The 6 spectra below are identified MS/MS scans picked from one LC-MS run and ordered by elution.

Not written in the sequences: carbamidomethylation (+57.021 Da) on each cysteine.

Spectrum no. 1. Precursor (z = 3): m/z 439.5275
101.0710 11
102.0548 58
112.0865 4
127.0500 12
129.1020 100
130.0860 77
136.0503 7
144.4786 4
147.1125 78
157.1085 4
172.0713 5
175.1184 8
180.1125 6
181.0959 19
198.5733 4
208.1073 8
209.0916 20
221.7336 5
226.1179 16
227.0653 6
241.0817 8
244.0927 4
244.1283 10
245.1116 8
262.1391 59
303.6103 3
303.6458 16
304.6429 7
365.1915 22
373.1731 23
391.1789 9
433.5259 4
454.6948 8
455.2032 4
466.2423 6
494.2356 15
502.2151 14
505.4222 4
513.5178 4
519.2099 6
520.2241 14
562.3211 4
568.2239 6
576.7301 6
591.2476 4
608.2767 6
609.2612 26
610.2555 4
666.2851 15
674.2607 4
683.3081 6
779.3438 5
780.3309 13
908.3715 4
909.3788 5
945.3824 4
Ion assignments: 147.1125 y1, 262.1391 y2, 391.1789 y3, 520.2241 y4, 226.1179 b2, 683.3081 b6, 129.1020 y1-H2O, 130.0860 y1-NH3, 244.1283 y2-H2O, 245.1116 y2-NH3, 373.1731 y3-H2O, 502.2151 y4-H2O, 674.2607 y6-NH3, 208.1073 b2-H2O, 209.0916 b2-NH3, 365.1915 b3-NH3, 494.2356 b4-NH3, 608.2767 b5-H2O, 609.2612 b5-NH3, 304.6429 b5-H2O^2+, 666.2851 b6-NH3, 779.3438 b7-H2O, 780.3309 b7-NH3, 454.6948 b8-H2O^2+, 576.7301 b10-H2O^2+, 101.0710 a1, 433.5259 prec-H2O^3+, 172.0713 GN internal, 244.0927 NE internal, 102.0548 imm(E), 112.0865 imm(R-NH3)
Peptide call: QPREDGNEEDK
Confidence: very high

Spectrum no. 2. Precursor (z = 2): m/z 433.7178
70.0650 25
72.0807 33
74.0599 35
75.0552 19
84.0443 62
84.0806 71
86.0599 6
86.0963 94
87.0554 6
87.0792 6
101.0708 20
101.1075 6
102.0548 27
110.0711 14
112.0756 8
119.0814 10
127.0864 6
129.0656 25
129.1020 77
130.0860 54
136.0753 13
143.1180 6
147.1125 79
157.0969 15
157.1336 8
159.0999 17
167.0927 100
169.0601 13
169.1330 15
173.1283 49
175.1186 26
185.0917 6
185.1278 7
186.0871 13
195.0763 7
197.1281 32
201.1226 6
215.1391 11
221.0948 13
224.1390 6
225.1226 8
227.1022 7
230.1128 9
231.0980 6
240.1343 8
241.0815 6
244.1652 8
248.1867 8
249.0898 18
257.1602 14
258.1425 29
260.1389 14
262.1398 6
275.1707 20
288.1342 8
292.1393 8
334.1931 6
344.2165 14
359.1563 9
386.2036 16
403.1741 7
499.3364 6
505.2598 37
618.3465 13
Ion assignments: 147.1125 y1, 275.1707 y2, 505.2598 y4, 618.3465 y5, 249.0898 b2, 129.1020 y1-H2O, 130.0860 y1-NH3, 257.1602 y2-H2O, 258.1425 y2-NH3, 386.2036 y3-H2O, 185.0917 b2-CH4SO, 221.0948 a2, 359.1563 TEQ internal, 74.0599 imm(T), 84.0443 imm(E-H2O), 84.0806 imm(K-NH3), 86.0963 imm(L/I), 101.0708 imm(Q), 101.1075 imm(K), 102.0548 imm(E)
Peptide call: M(ox)TITEQK
Confidence: very high

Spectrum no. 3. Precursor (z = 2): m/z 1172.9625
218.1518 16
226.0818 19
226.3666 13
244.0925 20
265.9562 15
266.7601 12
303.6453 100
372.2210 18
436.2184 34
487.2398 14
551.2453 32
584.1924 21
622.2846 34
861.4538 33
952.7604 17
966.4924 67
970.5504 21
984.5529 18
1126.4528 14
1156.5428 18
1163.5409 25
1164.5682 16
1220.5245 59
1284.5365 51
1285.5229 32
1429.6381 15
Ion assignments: 218.1518 y2, 436.2184 y4, 551.2453 y5, 622.2846 y6, 1126.4528 y10, 1284.5365 y12, 244.0925 b2, 372.2210 y4-CH4SO, 1220.5245 y12-CH4SO, 226.0818 b2-H2O, 584.1924 b5-H2O
Peptide call: ENENDGESSVGTNM(ox)GWADAM(ox)AK
Confidence: high

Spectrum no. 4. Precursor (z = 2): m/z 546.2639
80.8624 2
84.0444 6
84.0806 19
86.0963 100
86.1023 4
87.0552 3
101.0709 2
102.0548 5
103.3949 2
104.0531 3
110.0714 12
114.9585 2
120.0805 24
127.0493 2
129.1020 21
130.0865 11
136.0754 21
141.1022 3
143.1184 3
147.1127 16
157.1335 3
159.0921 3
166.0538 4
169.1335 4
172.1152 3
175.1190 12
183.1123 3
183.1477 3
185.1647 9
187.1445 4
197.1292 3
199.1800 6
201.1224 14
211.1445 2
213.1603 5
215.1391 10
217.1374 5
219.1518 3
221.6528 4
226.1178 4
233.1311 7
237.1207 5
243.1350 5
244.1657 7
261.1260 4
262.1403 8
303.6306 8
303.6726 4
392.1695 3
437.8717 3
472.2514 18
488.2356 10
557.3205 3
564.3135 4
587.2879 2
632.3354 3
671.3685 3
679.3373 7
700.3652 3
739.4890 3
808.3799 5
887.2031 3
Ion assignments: 175.1190 y1, 472.2514 y4, 587.2879 y5, 700.3652 y6, 261.1260 b2, 392.1695 b3, 197.1292 b2-CH4SO, 233.1311 a2, 84.0444 imm(E-H2O), 86.0963 imm(L/I), 102.0548 imm(E), 104.0531 imm(M)
Peptide call: M(ox)LMLDPAER
Confidence: high
Lower-ranked matches: MLM(ox)LDPAER - very low

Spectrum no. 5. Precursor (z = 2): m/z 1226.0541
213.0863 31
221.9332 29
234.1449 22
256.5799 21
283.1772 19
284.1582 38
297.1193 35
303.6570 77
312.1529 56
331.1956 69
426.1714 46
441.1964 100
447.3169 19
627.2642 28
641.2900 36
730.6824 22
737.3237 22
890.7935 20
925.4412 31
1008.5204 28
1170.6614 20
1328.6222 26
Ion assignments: 234.1449 y2, 331.1956 y3, 641.2900 y5, 925.4412 y9, 1328.6222 y12, 426.1714 b3, 737.3237 b6, 312.1529 PDV internal, 441.1964 PDVE internal
Peptide call: (pyro)-QWQPDVEWAQQFGGAVM(ox)YPSK
Confidence: high

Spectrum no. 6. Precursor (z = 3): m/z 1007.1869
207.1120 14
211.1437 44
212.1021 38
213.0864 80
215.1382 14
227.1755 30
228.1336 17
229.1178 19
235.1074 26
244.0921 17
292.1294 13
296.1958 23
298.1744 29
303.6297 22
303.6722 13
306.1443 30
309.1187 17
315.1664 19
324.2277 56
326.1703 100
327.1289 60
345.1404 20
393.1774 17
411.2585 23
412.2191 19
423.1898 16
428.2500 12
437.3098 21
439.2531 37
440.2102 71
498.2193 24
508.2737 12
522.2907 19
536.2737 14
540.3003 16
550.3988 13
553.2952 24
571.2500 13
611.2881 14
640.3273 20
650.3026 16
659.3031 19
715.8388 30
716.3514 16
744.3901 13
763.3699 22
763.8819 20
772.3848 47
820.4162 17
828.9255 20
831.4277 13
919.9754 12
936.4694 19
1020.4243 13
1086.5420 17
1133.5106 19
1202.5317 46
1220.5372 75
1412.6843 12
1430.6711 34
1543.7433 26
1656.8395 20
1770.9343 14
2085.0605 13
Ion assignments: 498.2193 y5, 936.4694 y9, 244.0921 b2, 345.1404 b3, 1020.4243 b8, 1133.5106 b9, 1220.5372 b10, 659.3031 b11^2+, 1430.6711 b12, 715.8388 b12^2+, 1543.7433 b13, 772.3848 b13^2+, 1656.8395 b14, 828.9255 b14^2+, 327.1289 b3-H2O, 440.2102 b4-H2O, 571.2500 b5-H2O, 1202.5317 b10-H2O, 650.3026 b11-H2O^2+, 1412.6843 b12-H2O, 763.3699 b13-H2O^2+, 763.8819 b13-NH3^2+, 820.4162 b14-NH3^2+, 919.9754 b16-H2O^2+, 207.1120 FS-CO internal, 211.1437 PI internal, 212.1021 NP internal, 213.0864 PD internal, 215.1382 TL internal, 227.1755 IL internal, 228.1336 LN internal, 229.1178 DI internal, 235.1074 FS internal, 292.1294 GFS internal, 298.1744 LSP internal, 306.1443 TGF internal, 315.1664 SLN internal, 324.2277 PIL internal, 326.1703 PDI internal, 393.1774 TGFS internal, 411.2585 LSPI internal, 412.2191 SLNP internal, 428.2500 LSLN internal, 437.3098 PILL internal, 439.2531 PDII internal, 540.3003 PDIIT internal, 550.3988 PILLL internal
Peptide call: ENTLMFM(ox)HLSPILLLSLNPDIITGFSS
Confidence: high

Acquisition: Organisms in this study: Caenorhabditis elegans and Homo sapiens. Enzyme: trypsin. Spectra were acquired by HCD fragmentation; the instrument was Q Exactive HF.